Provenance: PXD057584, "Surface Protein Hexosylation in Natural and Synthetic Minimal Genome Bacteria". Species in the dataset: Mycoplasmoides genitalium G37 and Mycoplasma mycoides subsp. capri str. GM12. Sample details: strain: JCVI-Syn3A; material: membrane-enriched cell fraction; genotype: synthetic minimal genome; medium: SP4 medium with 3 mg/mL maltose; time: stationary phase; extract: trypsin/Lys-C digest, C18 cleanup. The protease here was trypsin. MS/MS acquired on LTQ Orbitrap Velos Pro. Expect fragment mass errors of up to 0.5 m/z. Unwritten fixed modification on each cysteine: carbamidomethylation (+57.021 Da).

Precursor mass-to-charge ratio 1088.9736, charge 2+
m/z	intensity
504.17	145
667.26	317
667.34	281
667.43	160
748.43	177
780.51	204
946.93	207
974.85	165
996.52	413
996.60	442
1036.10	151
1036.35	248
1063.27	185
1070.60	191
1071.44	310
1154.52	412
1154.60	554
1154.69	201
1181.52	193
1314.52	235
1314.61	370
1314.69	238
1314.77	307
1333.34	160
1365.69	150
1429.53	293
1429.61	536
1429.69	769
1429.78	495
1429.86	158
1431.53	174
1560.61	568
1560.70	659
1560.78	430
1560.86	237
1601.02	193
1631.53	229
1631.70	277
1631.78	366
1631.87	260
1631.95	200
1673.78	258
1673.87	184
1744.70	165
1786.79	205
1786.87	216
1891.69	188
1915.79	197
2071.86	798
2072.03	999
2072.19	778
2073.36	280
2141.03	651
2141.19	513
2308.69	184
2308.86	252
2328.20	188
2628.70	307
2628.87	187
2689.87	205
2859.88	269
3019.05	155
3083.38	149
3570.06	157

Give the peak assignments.
y4 at 504.17; y5 +Y at 667.26; y6 +L at 780.51; y8 +SE at 996.60; y10 +AS at 1154.60; y11 +C at 1314.61; y12 +D at 1429.69; y13 +M at 1560.70; y14 +A at 1631.78; y15 +I at 1744.70; y16 +M(ox) at 1891.69; b7 at 748.43; b11 at 1181.52; b15 at 1673.78; b16 +L at 1786.87; b17 +E at 1915.79

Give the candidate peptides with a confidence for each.
* DGIM(ox)IAMDCASSELYLEDK (confident)

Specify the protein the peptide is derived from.
Enolase (eno, Q6MTZ2, Mycoplasma mycoides), residues 251 to 269.

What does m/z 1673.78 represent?
mz=1673.78; ion=b15; description=the first 15 residues (DGIMIAMDCASSELY), charge 1+